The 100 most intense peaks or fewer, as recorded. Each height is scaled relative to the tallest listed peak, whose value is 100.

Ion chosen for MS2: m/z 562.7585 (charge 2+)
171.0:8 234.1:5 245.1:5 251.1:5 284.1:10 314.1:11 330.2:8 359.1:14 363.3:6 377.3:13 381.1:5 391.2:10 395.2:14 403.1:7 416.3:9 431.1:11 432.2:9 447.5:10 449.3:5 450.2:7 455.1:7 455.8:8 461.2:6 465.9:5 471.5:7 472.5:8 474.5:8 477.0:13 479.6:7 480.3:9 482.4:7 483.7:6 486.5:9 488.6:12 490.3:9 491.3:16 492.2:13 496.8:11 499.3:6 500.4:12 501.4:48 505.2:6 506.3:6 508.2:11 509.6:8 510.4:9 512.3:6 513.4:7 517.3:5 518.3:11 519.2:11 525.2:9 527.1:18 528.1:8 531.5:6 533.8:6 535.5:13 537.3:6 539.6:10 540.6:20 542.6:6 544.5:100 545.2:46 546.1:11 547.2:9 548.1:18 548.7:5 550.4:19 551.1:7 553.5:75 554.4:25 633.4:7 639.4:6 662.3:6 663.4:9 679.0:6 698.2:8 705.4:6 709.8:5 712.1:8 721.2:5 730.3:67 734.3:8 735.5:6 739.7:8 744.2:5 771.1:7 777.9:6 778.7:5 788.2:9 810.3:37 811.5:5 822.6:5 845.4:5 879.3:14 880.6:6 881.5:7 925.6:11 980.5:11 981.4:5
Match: NEFPEISTTS
Estimated probability: 95%
Mods: none
Calculated mass: 1123.5033 Da
Intensity explained: 18%
Backbone bonds with an ion: 4 of 9
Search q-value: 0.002
Cleavage: one end was not made by the enzyme
Order not shown by the fragments: N1-E2, P4-E5, S7-S10
Assigned peaks:
553.5	precursor-H2O^2+
730.3	b6
395.2	y4
377.3	y4-H2O
508.2	y5
391.2	b3
490.3	y5-H2O
734.3	y7
881.5	y8
363.3	a3

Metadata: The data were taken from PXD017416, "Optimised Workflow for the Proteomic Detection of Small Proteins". The sample: organism: Bacillus subtilis; strain: 168 trp+; material: cells; extract: Arg-C digest; method: LTQ Orbitrap Elite, CID. Spectra were acquired by CID fragmentation. Fragment tolerance: 0.5 m/z.